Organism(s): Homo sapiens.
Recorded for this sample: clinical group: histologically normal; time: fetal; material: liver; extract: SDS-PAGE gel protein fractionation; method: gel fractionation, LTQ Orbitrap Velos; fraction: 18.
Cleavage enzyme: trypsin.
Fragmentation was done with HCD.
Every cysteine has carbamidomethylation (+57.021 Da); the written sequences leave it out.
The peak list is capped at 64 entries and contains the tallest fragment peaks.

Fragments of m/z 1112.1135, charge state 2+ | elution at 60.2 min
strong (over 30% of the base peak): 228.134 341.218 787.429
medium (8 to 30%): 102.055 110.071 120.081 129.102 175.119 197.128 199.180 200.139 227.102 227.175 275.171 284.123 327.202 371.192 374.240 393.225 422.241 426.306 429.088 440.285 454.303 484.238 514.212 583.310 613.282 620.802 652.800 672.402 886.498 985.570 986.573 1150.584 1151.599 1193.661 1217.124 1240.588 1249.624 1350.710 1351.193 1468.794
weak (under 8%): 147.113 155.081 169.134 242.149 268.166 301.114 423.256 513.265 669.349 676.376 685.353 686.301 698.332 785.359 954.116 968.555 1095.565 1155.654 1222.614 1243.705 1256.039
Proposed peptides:
* ILNLVSDPESGIVVN(deam)GQLVGAK - 99%
Chemical formula: C98H167N25O33 | Theoretical neutral mass: 2222.2158 Da | Backbone bonds with an ion: 11 of 21 | Source protein: Inter-alpha-trypsin inhibitor heavy chain H2 (ITIH2, P19823) | Protein's organism: Homo sapiens | Observed mass: 2222.212 Da
Assigned peaks: 341.22 b3 | 228.13 int. VGA | 787.43 y8 | 672.40 y7 | 227.18 b2 | 426.31 a4 | 275.17 y3 | 200.14 y2-H2O | 327.20 int. NLV | 440.29 int. LNLV | 454.30 b4 | 1468.79 y15 | 199.18 a2 | 886.50 y9 | 986.57 y10 13C | 985.57 y10 | 484.24 int. PESGI | 371.19 int. VVN(deam)G | 102.06 imm E | 583.31 int. PESGIV | 129.10 y1-H2O | 374.24 y4 | 301.11 int. N(deam)GQ | 147.11 y1